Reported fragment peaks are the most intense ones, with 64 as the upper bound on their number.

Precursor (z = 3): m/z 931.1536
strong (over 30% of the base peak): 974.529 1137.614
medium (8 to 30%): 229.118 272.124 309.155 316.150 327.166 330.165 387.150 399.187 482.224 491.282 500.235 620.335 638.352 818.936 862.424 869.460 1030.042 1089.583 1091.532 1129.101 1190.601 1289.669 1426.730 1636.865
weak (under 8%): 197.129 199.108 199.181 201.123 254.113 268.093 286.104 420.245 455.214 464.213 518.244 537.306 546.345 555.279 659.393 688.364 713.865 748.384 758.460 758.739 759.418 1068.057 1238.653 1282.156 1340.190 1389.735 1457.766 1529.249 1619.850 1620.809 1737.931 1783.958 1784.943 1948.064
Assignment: LDSTTPTQPLTPLHVVTQNGAEASSVK - 0.99
Molecular formula: C120H199N33O43
Monoisotopic mass: 2790.4400 Da
Matched intensity: 79%
Cleavages seen: 14 of 26
Residues whose order the peaks leave open: L1-D2, P6-Q8, P9-L10, P12-L13, T17-Q18, G20-E22, S24-K27
Fragment annotation:
199.108: internal-TP
201.123: a2
229.118: b2
254.113: internal-AEA-18
272.124: internal-AEA
309.155: internal-PTQ-18
316.150: b3
327.166: internal-PTQ
399.187: b4-18
420.245: y4
491.282: y5
500.235: b5-18
518.244: b5
537.306: internal-PTQPL
638.352: internal-PTQPLT
713.865: y14^2
748.384: y8
818.936: y16^2
862.424: y9
869.460: y17^2
974.529: y19^2
1030.042: y20-17^2
1091.532: y11
1129.101: y22-17^2
1137.614: y22^2
1190.601: y12
1238.653: y24^2
1289.669: y13
1426.730: y14
1619.850: y16-17
1636.865: y16
1783.958: b17-18
1784.943: b17-17
1948.064: y19

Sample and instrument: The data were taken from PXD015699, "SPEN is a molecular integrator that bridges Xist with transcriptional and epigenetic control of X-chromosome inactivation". Organism: Mus musculus. Sample conditions: material: nuclear extract; extract: GFP-trap immunoprecipitate. The peptides come from proteins digested with trypsin. Spectra were recorded on Q Exactive HF-X using HCD fragmentation.